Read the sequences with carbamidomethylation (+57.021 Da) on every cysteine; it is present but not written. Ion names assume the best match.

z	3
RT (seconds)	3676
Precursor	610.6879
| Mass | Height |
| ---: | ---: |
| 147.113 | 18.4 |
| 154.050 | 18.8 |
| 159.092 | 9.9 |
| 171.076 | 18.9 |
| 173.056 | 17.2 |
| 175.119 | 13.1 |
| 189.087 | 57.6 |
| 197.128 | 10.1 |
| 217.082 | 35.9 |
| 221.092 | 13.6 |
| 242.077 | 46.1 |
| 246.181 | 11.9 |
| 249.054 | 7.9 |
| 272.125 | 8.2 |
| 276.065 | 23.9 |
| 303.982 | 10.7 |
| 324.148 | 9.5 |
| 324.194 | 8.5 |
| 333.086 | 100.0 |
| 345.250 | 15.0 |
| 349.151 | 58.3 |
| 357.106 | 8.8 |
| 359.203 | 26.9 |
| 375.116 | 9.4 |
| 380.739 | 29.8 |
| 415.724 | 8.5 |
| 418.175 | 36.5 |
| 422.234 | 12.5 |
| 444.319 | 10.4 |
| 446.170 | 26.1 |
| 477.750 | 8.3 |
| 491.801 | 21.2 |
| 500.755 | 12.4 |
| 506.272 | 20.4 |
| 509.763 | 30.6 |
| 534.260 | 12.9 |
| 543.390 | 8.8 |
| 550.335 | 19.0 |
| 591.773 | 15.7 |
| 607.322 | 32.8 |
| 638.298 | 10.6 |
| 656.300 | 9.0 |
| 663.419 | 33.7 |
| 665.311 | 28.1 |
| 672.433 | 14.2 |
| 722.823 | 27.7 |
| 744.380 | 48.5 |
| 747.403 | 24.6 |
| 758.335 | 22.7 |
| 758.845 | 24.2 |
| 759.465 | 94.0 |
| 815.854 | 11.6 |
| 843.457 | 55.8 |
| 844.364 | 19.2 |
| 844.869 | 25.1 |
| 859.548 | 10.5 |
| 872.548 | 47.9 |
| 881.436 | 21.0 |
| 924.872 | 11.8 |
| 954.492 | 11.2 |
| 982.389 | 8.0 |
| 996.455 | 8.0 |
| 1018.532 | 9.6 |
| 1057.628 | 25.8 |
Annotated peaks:
147.11,y1 +K
843.46,y7
422.23,y7^2
550.34,b5
663.42,b6 +L
380.74,b7^2 +P
859.55,b8 +V
954.49,y8-NH3
477.75,y8-NH3^2
Call: ISHLVLPVQPENDLKK 90%
Mods: none
Monoisotopic mass: 1829.0411 Da
Explained intensity: 14%
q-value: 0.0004
From protein: Torsin-1A-interacting protein 1 (TOR1AIP1, F1N4E5)
Protein positions: 581-596
Protein's organism: Bos taurus
Neutral mass: 1829.042 Da
Residues the ladder does not order: I1-V5, P10-K15
Further peaks fit a co-eluting peptide: YGQISEVVVVK [z=2] - b2 221.09, y2 246.18, y3 345.25, b3 349.15, y4 444.32, y5 543.39, y6 672.43, y7 759.47, y8 872.55, y10 1057.63

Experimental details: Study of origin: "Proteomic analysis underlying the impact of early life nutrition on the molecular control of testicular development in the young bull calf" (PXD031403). The sample material stems from Bos taurus. Experimental condition: material: testes parenchyma. enzyme=trypsin. For these measurements the instrument was Q Exactive and fragmentation was done by HCD.